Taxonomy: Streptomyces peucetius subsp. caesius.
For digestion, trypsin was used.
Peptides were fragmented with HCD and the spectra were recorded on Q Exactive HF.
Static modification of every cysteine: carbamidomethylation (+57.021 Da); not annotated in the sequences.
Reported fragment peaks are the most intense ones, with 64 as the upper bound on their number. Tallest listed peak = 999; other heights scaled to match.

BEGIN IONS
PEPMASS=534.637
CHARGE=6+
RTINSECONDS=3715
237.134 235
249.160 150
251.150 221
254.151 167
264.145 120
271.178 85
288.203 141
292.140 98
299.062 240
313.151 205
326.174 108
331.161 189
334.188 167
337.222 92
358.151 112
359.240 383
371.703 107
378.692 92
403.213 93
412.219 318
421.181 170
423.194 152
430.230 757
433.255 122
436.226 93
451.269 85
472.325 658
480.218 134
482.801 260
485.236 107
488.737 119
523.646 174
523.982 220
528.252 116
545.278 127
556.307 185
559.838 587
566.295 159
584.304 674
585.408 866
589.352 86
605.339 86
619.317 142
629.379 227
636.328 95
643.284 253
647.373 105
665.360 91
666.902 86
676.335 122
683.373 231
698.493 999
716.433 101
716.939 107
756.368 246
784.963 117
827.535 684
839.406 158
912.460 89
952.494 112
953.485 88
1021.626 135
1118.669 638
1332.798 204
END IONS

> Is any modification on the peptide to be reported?
No, none.

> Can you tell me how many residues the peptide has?
30 residues long.

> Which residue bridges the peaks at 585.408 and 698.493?
Gap: 113.085 | Match: leucine or isoleucine (L/I) | Residue mass: 113.084

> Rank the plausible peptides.
DSKVPGVLYGHGIDPVHVTLPGHELLLALR
Estimated confidence: 0.99

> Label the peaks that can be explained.
698.493 (y6), 585.408 (y5), 430.230 (b4), 827.535 (y7), 584.304 (b6), 472.325 (y4), 1118.669 (y10), 559.838 (y10^2), 359.240 (y3), 412.219 (b4-H2O), 482.801 (y8^2), 237.134 (int. VH), 683.373 (b7), 523.982 (y14^3 M+1), 313.151 (b3-H2O), 1332.798 (y12), 331.161 (b3), 556.307 (a6), 523.646 (y14^3), 421.181 (int. PGHE), 334.188 (int. PVH), 254.151 (int. VPG), 566.295 (b6-H2O), 288.203 (y2), 433.255 (int. PVHV), 264.145 (b5^2), 784.963 (y14^2), 358.151 (int. YGH), 326.174 (int. IDP), 716.939 (y13^2 M+1), 716.433 (y13^2), 292.140 (int. PGH), 665.360 (b7-H2O), 666.902 (y12^2), 451.269 (int. HVTL), 271.178 (y2-NH3)

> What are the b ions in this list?
b3, b4, b5, b6 and b7.